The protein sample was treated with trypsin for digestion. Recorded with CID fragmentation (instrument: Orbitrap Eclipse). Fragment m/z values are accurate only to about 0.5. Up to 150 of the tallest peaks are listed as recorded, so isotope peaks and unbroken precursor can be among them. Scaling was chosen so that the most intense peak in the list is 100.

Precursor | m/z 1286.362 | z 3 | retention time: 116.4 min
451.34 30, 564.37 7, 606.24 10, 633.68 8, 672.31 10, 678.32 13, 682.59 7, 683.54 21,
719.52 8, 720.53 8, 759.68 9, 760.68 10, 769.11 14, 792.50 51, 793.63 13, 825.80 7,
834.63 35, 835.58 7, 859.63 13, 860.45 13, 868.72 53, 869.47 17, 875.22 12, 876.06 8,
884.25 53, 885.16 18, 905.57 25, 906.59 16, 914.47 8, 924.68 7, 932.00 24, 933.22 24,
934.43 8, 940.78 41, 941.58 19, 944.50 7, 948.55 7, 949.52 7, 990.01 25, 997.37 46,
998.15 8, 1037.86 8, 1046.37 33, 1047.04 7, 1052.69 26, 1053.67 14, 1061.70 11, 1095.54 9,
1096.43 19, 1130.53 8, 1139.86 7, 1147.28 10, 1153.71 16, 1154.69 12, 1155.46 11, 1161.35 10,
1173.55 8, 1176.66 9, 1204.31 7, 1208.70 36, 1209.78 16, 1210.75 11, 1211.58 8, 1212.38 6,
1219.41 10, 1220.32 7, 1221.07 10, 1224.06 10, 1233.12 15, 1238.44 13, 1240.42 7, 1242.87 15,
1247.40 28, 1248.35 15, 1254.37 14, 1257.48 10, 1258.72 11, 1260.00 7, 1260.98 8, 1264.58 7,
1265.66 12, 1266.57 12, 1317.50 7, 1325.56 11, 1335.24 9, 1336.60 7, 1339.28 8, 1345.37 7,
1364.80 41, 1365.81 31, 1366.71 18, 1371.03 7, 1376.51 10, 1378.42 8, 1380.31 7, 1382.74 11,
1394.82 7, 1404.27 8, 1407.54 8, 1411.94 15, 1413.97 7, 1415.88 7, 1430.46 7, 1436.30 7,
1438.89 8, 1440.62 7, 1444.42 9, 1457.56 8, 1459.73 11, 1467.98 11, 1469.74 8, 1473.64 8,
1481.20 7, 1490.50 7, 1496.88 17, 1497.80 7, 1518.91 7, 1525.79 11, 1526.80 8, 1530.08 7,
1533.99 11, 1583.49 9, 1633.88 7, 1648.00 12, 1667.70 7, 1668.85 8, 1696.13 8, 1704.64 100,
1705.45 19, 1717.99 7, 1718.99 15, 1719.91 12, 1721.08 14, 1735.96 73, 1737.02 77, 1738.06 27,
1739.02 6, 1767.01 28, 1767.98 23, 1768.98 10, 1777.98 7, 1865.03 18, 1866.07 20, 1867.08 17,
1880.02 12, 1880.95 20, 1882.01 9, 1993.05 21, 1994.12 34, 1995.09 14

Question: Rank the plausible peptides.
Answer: (+304.21)-TSLLDNM(+15.99)IGVGDMVLLEPLNEETFINNLK(+304.21)
Confidence: 0.99
Next best: none close

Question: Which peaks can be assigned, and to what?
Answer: 1737.02 [y12 13C] | 1735.96 [y12] | 884.25 [b14 2+] | 868.72 [y12 2+] | 792.50 [y4] | 997.37 [b16 2+] | 1364.80 [b10] | 940.78 [b15 2+] | 1208.70 [b8] | 834.63 [b5 or b13 2+] | 1046.37 [y15 2+] | 1365.81 [b10 13C] | 451.34 [y1] | 1247.40 [y19 2+] | 1767.01 [b14] | 1052.69 [y6] | 905.57 [y5] | 933.22 [y13 2+] | 1767.98 [b14 13C] | 1993.05 [b16] | 1866.07 [y13 13C] | 1865.03 [y13] | 1153.71 [y7] | 906.59 [y5 13C] | 1209.78 [b8 13C] | 1411.94 [y9] | 1718.99 [y12-NH3] | 1053.67 [y6 13C] | 793.63 [y4 13C] | 875.22 [b14-H2O 2+] | 1154.69 [y7 13C] | 1880.02 [b15] | 1265.66 [b9] | 1719.91 [y12-NH3 13C] | 1525.79 [y10] | 1061.70 [b17 2+] | 1325.56 [y21 2+] | 1467.98 [b24-H2O 2+] | 1161.35 [y17 2+] | 1095.54 [b7 or y16 2+] | 719.52 [b4] | 1526.80 [y10 13C] | 1518.91 [b12-H2O] | 948.55 [b6] | 564.37 [y2]

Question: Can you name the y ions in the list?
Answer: y1, y2, y4, y5, y6, y7, y9, y10, y12, y13, y15, y17, y19 and y21.

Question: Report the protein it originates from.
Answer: Unconventional myosin-Ib (MYO1B, O43795), residues 8 to 36.